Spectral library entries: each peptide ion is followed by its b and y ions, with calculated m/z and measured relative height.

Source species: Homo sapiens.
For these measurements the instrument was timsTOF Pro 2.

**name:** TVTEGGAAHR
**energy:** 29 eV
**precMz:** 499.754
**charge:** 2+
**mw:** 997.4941
m/e	norm. int.	annotation
302.171	1793	b3
454.252	2261	y4
511.274	2800	y5
568.295	6338	y6
697.338	2261	y7
798.385	10000	y8
897.454	1351	y9

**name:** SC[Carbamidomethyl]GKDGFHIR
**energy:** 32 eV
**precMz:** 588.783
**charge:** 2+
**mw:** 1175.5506
m/e	norm. int.	annotation
548.213	5557	b5
572.330	10000	y4
629.352	9443	y5
744.379	3333	y6
872.474	3472	y7

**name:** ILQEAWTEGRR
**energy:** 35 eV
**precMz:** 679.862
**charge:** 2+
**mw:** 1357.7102
m/e	norm. int.	annotation
355.234	6782	b3
388.242	4597	y3
484.277	6436	b4
517.284	7930	y4
555.314	10000	b5
618.332	5977	y5
741.393	3794	b6
804.411	7124	y6
875.448	10000	y7
1004.491	6094	y8
1132.549	6665	y9
1184.606	2529	b10